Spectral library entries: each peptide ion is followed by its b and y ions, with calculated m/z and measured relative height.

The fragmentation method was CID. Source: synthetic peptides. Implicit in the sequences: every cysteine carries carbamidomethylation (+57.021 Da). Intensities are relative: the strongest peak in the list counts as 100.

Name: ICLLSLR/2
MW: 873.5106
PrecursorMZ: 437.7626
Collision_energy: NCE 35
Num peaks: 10
175.119 1 y1+
274.122 40 b2+
288.203 2 y2+
375.235 16 y3+
381.221 12 y6++
387.206 18 b3+
488.319 35 y4+
500.290 5 b4+
601.403 100 y5+
761.434 15 y6+

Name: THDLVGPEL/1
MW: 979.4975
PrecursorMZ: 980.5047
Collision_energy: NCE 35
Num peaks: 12
354.141 17 b3+
358.197 5 y3+
415.219 10 y4+
467.225 31 b4+
514.287 11 y5+
566.293 100 b5+
623.315 51 b6+
627.371 11 y6+
720.367 3 b7+
742.398 8 y7+
849.410 40 b8+
879.457 2 y8+

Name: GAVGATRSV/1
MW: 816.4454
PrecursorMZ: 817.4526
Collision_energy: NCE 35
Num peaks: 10
356.193 8 b5+
361.219 8 y3+
457.241 11 b6+
462.267 14 y4+
533.304 8 y5+
590.326 8 y6+
613.342 100 b7+
689.394 6 y7+
700.374 61 b8+
760.431 6 y8+

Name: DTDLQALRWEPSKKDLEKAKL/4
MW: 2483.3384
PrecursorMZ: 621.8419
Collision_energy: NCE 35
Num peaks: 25
217.082 2 b2+
332.109 3 b3+
351.231 1 y6++
419.591 2 y11+++
445.193 1 b4+
457.241 1 b8++
472.792 1 y8++
556.962 1 b14+++
573.251 2 b5+
576.665 7 y14+++
580.356 1 y10++
595.304 1 b15+++
614.801 1 b10++
628.882 6 y11++
638.039 5 y16+++
676.013 2 b17+++
680.725 33 y17+++
701.456 1 y6+
718.711 27 b18+++
757.373 100 b7+
785.089 6 b20+++
786.443 5 y13++
816.483 2 y7+
892.452 2 b15++
913.474 1 b8+

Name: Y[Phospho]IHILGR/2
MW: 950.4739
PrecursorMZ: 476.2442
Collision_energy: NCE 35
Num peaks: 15
175.119 6 y1+
232.140 24 y2+
298.187 92 y5++
304.136 2 b4++
345.224 80 y3+
354.729 8 y6++
357.121 8 b2+
389.188 7 b6++
458.309 100 y4+
494.180 56 b3+
595.367 62 y5+
607.264 29 b4+
708.452 2 y6+
720.348 18 b5+
777.370 5 b6+